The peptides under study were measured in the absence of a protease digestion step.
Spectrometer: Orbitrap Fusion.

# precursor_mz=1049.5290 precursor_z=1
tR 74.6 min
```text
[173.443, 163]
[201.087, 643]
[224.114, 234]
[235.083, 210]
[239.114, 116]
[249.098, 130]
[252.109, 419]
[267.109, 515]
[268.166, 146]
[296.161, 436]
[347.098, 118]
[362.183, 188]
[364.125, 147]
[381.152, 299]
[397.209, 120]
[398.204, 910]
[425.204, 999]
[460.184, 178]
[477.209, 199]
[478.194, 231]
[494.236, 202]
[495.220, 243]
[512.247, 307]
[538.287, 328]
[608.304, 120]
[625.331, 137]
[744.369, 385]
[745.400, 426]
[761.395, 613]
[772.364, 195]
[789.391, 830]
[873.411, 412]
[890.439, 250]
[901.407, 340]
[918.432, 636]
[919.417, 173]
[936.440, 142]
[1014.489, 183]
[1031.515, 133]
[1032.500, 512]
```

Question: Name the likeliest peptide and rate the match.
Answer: [Gln->pyro-Glu]-QIAELNHEL - high, 99%

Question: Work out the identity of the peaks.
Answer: b4 (425.204); y3 (398.204); b7 (789.391); int(AE) (201.087); b8 (918.432); a7 (761.395); int(HE) (267.109); precursor-NH3 (1032.500); b3 (296.161); int(NH) (252.109); b8-NH3 (901.407); b5 (538.287); y4 (512.247); int(NHE) (381.152); a8 (890.439); y4-NH3 (495.220); int(NH-CO) (224.114); y4-H2O (494.236); b7-NH3 (772.364); a3 (268.166); y5 (625.331); precursor-H2O (1031.515); int(HE-H2O) (249.098); y5-NH3 (608.304); a4 (397.209); int(HE-CO) (239.114)

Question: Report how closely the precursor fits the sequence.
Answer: m/z calculated: 1049.5262. Resulting error: +2.7 ppm.